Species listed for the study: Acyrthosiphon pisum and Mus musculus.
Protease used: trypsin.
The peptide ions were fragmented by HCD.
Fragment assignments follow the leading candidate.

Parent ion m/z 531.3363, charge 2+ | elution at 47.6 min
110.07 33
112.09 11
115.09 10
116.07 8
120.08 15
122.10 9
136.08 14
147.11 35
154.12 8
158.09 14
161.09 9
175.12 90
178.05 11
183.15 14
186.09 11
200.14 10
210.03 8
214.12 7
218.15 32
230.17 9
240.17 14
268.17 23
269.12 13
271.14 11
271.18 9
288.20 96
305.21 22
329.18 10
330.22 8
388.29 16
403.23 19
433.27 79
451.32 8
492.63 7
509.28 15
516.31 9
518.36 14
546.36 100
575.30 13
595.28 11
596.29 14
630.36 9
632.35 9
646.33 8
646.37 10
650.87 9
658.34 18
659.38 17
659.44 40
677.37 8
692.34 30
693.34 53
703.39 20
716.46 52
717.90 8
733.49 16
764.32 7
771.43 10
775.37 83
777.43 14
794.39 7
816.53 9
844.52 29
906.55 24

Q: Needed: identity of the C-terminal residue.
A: Arginine, symbol R.

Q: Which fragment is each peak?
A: 175.12 [y1], 288.20 [y2], 403.23 [y3], 516.31 [y4], 433.27 [b2], 546.36 [b3], 659.44 [b4], 158.09 [y1-NH3], 271.18 [y2-NH3], 518.36 [a3], 112.09 [Imm-R-NH3], 305.21 [whole tag]

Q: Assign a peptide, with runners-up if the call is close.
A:
1) [TMTpro]-GALLDLR, probability 90%